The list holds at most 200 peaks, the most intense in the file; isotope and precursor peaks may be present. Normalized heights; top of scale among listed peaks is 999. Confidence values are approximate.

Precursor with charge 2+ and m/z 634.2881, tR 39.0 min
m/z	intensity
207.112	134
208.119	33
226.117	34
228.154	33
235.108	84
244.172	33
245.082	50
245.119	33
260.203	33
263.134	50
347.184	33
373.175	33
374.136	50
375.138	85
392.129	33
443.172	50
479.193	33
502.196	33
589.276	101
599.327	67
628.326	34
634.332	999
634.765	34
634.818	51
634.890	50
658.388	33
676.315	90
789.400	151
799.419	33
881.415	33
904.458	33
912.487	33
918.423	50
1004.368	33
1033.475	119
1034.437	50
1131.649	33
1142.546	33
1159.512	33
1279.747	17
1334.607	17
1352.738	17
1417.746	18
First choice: SFDELSPEESK (0.99)
Chemical formula: C54H82N12O23
Monoisotopic mass: 1266.5616 Da
Precursor error: +0.1 ppm
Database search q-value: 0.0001
Measured neutral mass: 1266.562 Da
Peak assignments:
589.28  y5
676.32  y6
789.40  y7
918.42  y8
1033.48  y9
235.11  b2
1034.44  b9
207.11  a2

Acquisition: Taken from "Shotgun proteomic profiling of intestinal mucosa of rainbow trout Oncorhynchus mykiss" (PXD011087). The material is from Oncorhynchus mykiss. Experimental condition: material: posterior intestinal mucosa; treatment: mock exposure (sterile tryptic soya broth); time: 3 days post exposure; extract: FASP tryptic digest. Protein digestion was performed with trypsin. The peptides were measured on TripleTOF 5600.